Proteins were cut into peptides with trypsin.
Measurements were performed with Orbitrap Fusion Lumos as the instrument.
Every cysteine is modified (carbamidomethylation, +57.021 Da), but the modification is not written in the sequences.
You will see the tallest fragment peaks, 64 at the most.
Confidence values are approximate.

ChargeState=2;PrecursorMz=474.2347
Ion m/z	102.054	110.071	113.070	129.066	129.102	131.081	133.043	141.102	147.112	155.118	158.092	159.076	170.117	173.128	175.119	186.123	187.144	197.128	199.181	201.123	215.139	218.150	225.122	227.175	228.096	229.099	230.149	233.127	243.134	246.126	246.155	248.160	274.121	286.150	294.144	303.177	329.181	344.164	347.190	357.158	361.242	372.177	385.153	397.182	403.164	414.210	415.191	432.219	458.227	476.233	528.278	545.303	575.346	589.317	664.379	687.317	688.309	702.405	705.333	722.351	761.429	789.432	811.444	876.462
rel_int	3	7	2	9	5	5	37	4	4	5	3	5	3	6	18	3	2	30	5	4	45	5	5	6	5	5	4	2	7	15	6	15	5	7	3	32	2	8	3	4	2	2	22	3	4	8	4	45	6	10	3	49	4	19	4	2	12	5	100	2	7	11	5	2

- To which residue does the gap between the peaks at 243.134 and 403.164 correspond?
  The distance between the peaks is 160.030, which fits the residue mass of cysteine (C) with carbamidomethylation, 160.031.

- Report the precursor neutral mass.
  That works out to 946.455 Da: (m/z − 1.00728) × 2.

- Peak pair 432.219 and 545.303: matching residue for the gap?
  The interval measures 113.084 and matches leucine or isoleucine (L/I), residue mass 113.084.

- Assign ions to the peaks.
  175.119 y1; 303.177 y2; 432.219 y3; 545.303 y4; 705.333 y5; 243.134 b2; 403.164 b3; 158.092 y1-NH3; 286.150 y2-NH3; 414.210 y3-H2O; 415.191 y3-NH3; 528.278 y4-NH3; 687.317 y5-H2O; 688.309 y5-NH3; 344.164 y5-H2O^2+; 225.122 b2-H2O; 385.153 b3-H2O; 102.054 a1; 215.139 a2; 246.126 internal IC-CO; 274.121 internal IC; 133.043 imm C(cam)

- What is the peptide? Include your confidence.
  EICLEQR [0.99]

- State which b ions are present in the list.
  b2 and b3.

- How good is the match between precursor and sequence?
  The theoretical m/z is 474.2344, which gives an error of +0.7 ppm.

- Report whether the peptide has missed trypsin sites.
  No, none.